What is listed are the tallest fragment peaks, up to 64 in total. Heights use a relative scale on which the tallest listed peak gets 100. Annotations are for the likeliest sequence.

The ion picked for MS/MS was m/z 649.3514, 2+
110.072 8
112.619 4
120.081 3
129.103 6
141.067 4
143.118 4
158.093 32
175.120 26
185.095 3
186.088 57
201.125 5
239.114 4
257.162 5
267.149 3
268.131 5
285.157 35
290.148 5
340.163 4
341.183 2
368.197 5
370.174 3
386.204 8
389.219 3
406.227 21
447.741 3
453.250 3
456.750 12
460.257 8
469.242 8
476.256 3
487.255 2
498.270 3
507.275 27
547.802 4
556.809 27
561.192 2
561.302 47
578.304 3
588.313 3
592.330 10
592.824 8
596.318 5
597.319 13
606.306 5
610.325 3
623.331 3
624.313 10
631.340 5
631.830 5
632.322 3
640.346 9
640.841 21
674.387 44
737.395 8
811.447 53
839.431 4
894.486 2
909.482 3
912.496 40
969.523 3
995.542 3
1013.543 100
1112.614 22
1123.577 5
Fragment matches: 175.12 -> y1 +R | 290.15 -> y2 +D | 389.22 -> y3 +V | 460.26 -> y4 +A | 561.30 -> y5 +T | 674.39 -> y6 +I | 811.45 -> y7 +H | 406.23 -> y7++ | 912.50 -> y8 +T | 456.75 -> y8++ | 1013.54 -> y9 +T | 507.28 -> y9++ | 1112.61 -> y10 +V | 556.81 -> y10++ | 592.33 -> y11++ +A | 186.09 -> b2 +NA | 285.16 -> b3 +V | 386.20 -> b4 +T | 487.26 -> b5 +T | 624.31 -> b6 +H | 737.40 -> b7 +I | 909.48 -> b9 +TA | 1123.58 -> b11 +VD | 894.49 -> y8-H2O | 447.74 -> y8-H2O++ | 498.27 -> y9-H2O++ | 547.80 -> y10-H2O++ | 267.15 -> b3-H2O | 268.13 -> b3-NH3 | 368.20 -> b4-H2O | 469.24 -> b5-H2O | 606.31 -> b6-H2O | 158.09 -> a2 | 257.16 -> a3 | 596.32 -> a6 | 640.35 -> prec-H2O++ | 640.84 -> prec-NH3++ | 201.13 -> int(VT) | 239.11 -> int(TH) | 340.16 -> int(TTH) | 453.25 -> int(TTHI) | 110.07 -> imm(H)
Proposed peptide: NAVTTHITAVDR
Est. probability: 0.99
Molecular formula: C54H92N18O19
Monoisotopic mass: 1296.6786 Da
Precursor error: +7.4 ppm
Matched intensity: 89%
Termini: one end was not made by the enzyme
Order not shown by the fragments: none

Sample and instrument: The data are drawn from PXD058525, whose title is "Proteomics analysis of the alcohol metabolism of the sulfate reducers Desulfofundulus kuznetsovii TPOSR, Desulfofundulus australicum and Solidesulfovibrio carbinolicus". Experimental condition: material: cells; genotype: wild type; treatment: electron donor: ethanol; dose: 20 mM; medium: sulfate basal medium with cobalt and vitamin B12; time: mid-exponential phase. Digest: trypsin. Instrument and fragmentation method: Orbitrap Exploris 480, HCD.